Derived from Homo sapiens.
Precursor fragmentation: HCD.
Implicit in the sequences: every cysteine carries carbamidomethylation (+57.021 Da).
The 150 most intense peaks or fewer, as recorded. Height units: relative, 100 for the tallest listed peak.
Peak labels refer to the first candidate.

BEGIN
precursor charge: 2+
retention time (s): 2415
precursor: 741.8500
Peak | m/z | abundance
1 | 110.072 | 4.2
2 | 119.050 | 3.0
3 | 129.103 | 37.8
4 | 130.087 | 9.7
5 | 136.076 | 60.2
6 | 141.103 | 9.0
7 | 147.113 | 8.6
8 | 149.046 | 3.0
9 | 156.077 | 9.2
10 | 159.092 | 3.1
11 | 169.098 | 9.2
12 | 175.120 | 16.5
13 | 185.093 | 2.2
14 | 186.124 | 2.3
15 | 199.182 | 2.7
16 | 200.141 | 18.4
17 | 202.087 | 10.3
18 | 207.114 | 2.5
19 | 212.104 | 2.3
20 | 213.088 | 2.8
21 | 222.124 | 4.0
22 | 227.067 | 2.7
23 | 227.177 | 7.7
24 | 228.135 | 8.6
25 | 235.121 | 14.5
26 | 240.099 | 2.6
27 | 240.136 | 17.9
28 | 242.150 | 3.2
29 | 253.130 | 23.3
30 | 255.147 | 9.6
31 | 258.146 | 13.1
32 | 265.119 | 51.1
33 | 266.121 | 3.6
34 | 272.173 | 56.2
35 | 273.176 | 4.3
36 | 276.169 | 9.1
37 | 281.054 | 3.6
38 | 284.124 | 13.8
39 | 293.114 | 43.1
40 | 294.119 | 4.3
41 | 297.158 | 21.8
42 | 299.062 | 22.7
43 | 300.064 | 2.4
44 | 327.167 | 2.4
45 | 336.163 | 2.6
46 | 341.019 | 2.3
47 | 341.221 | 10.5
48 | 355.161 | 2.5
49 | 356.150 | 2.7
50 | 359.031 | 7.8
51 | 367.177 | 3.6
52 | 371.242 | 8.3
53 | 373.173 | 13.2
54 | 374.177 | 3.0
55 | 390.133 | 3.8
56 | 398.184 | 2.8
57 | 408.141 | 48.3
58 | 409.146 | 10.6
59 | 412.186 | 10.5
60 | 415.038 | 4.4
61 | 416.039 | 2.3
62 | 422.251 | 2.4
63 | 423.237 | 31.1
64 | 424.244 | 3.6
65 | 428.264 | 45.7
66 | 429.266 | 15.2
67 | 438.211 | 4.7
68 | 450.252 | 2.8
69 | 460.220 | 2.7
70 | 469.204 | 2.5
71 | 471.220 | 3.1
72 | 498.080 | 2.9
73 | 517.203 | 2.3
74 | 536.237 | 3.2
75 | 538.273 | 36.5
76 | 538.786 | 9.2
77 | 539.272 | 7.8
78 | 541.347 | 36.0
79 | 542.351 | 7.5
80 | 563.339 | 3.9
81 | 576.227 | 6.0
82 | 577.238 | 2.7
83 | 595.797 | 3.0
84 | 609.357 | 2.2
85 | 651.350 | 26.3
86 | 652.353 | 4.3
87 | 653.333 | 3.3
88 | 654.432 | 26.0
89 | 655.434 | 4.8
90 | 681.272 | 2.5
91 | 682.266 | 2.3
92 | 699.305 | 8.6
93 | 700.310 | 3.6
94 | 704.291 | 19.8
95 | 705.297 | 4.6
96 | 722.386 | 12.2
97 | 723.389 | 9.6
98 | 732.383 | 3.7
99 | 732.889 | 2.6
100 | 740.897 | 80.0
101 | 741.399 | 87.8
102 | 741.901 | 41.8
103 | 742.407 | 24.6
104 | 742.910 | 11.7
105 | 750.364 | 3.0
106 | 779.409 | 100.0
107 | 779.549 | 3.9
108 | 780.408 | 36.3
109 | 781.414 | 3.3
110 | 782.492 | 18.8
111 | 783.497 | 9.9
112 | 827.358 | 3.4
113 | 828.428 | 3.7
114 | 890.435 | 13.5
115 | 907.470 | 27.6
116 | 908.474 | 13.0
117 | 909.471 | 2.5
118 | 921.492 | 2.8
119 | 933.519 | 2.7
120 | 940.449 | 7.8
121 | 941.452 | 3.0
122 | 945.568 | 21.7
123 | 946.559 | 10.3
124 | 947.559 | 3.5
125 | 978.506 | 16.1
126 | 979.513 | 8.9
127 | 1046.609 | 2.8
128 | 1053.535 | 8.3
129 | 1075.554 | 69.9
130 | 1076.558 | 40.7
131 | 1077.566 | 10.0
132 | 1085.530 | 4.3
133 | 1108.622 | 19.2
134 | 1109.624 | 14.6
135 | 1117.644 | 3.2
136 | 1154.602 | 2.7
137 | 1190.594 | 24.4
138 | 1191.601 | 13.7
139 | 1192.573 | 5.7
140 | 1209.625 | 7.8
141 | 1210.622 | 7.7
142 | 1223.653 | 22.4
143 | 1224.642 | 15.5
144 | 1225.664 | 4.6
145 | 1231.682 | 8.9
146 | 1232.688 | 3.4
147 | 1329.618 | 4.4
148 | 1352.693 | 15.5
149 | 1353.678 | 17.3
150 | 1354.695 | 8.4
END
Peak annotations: {"175.12": "y1+", "276.17": "y2+", "423.24": "y3+", "651.35": "y5+", "722.39": "y6+", "779.41": "y7+", "907.47": "y8+", "978.51": "y9+", "1075.55": "y10+", "1190.59": "y11+", "595.80": "y11++", "293.11": "b2+", "408.14": "b3+", "576.23": "b5+", "704.29": "b6+", "890.44": "y8-NH3+", "390.13": "b3-H2O+", "265.12": "a2+", "141.10": "internal PA-CO", "169.10": "internal PA", "185.09": "internal DP-CO", "213.09": "internal DP", "242.15": "internal GAL", "284.12": "internal DPA", "297.16": "internal PAQ", "412.19": "internal DPAQ", "136.08": "imm. Y", "266.12": "a2+ isotope", "294.12": "b2+ isotope", "409.15": "b3+ isotope", "424.24": "y3+ isotope", "652.35": "y5+ isotope", "705.30": "b6+ isotope", "723.39": "y6+ isotope", "780.41": "y7+ isotope", "781.41": "y7+ 2nd isotope", "908.47": "y8+ isotope", "909.47": "y8+ 2nd isotope", "979.51": "y9+ isotope", "1076.56": "y10+ isotope", "1077.57": "y10+ 2nd isotope", "1191.60": "y11+ isotope"}
Sequence: YEDPAQGALDFTR (very strong, 99%)
Formula: C65H95N17O23 | Calculated monoisotopic mass: 1481.6787 Da | Matched intensity: 42% | Bonds covered: 10 of 12 | Protein's organism: Homo sapiens | Observed mass: 1481.685 Da